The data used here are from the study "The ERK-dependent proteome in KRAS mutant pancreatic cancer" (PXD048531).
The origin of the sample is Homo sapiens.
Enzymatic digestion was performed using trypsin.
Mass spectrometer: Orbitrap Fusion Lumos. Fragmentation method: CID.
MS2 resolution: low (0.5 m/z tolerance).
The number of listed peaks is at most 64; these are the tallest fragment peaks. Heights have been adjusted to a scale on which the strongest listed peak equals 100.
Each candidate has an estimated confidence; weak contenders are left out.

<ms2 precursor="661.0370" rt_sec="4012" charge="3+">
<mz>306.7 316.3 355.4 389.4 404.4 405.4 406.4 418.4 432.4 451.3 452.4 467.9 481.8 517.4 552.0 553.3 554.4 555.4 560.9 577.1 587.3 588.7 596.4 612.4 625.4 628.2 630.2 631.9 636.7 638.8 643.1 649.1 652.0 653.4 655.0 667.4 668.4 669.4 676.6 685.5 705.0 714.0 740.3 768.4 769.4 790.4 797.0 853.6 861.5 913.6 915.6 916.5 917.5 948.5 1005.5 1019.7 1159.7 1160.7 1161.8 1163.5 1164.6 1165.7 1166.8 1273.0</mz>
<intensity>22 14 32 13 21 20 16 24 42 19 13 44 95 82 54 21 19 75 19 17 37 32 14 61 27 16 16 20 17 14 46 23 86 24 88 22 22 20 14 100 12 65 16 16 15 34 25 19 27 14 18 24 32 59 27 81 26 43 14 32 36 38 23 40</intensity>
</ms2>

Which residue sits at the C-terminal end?
Residue: arginine (R).

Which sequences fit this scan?
[TMTpro]-LHGPPGVASAC[Carbamidomethyl]QLLTR - 99%

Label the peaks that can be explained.
y13++ 685.5, b7++ 481.8, p-H2O+++ 655.0, b8++ 517.4, b2 555.4, y14++ 714.0, b3 612.4, y8 948.5, b9-H2O++ 552.0, b6++ 432.4, b10-H2O++ 587.3, y6 790.4, y11++ 588.7, b4++ 355.4, y7 861.5, b13++ 797.0, b1 418.4, b3++ 306.7, b11-H2O++ 667.4, b14++ 853.6, b9++ 560.9, b12++ 740.3, b11++ or y13-H2O++ 676.6, b10++ 596.4, y14-H2O++ 705.0